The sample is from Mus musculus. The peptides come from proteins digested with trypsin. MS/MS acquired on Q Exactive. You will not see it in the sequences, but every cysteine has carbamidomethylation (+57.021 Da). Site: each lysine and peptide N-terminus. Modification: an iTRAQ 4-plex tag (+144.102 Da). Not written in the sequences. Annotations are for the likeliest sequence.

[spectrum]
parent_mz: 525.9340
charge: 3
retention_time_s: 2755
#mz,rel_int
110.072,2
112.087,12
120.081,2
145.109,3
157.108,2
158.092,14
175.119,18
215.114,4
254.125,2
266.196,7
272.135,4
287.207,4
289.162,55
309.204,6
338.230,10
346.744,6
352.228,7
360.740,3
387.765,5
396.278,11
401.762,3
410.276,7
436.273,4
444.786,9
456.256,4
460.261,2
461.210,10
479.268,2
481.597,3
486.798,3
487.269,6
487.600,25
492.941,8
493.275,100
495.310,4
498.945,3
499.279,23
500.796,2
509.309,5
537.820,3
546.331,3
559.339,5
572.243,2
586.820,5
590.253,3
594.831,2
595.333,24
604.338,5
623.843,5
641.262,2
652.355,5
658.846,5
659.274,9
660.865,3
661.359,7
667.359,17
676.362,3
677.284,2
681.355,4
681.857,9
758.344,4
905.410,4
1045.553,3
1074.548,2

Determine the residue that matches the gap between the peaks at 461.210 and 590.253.
Gap: 129.043 | Match: glutamate (E) | Residue mass: 129.043

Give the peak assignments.
175.12: y1 +R; 289.16: y3 +GG; 461.21: y5 +GD; 590.25: y6 +E; 287.21: b2++ +KR; 360.74: b3++ +F; 410.28: b4++ +V; 157.11: y1-H2O; 158.09: y1-NH3; 215.11: y2-NH3; 272.14: y3-NH3; 572.24: y6-H2O; 659.27: y7-H3PO4; 758.34: y8-H3PO4; 905.41: y9-H3PO4; 352.23: b3-NH3++; 401.76: b4-NH3++; 444.79: b5-H3PO4++; 509.31: b6-H3PO4++; 537.82: b7-H3PO4++; 595.33: b8-H3PO4++; 623.84: b9-H3PO4++; 652.36: b10-H3PO4++; 493.28: precursor-H3PO4+++; 112.09: R-NH3 immonium; 120.08: F immonium; 145.11: cleaved tag

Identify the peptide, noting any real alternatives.
- KRFVS(ph)EGDGGR 99%

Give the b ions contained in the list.
b2, b3 and b4.

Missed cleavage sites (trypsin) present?
Missed sites: 2, after K1 and R2.